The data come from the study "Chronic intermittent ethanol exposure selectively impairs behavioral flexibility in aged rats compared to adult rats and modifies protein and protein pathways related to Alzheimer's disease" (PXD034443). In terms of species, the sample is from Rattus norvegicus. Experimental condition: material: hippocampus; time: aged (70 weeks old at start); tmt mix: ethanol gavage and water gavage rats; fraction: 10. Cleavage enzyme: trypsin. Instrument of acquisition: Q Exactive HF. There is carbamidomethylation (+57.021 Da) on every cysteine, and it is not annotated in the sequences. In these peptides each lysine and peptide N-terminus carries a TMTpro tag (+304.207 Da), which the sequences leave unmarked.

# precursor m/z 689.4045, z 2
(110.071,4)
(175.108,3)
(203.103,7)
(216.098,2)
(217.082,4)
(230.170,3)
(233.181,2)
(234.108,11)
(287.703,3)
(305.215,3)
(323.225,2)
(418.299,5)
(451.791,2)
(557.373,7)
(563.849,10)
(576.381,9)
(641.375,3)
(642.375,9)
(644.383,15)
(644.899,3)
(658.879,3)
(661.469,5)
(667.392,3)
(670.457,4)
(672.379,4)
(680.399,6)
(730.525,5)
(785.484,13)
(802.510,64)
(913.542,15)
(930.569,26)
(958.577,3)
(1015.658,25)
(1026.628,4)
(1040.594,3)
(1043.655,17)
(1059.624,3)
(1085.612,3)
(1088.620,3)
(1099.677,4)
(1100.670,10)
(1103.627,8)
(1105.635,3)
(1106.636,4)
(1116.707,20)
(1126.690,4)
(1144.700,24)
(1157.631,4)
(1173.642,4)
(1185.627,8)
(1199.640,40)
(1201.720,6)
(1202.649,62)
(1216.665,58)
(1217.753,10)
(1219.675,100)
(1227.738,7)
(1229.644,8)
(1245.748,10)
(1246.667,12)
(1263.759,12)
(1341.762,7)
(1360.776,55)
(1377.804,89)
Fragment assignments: 234.11 y2; 418.30 b1; 802.51 b4; 930.57 b5; 1043.66 b6; 1144.70 b7; 1245.75 b8; 216.10 y2-H2O; 217.08 y2-NH3; 557.37 b2-NH3; 670.46 b3-NH3; 785.48 b4-NH3; 913.54 b5-NH3; 1026.63 b6-NH3; 1126.69 b7-H2O; 563.85 b7-H2O²⁺; 1227.74 b8-H2O; 1015.66 a6; 1116.71 a7; 1217.75 a8; 680.40 p-H2O²⁺; 1377.80 p; 305.22 whole tag
Ranked matches:
1. LRLDQLTTN 0.99
PTMs: only the fixed ones
Molecular formula: C53[13C]7H105N15[15N]2O19
Theoretical neutral mass: 1376.7948 Da
Cleavages seen: 6 of 8
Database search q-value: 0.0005
From protein: Glial fibrillary acidic protein (Gfap, P47819)
Position in protein: 123-131
Cleavage: one end was not made by the enzyme
Stretches of unproven order: R2-D4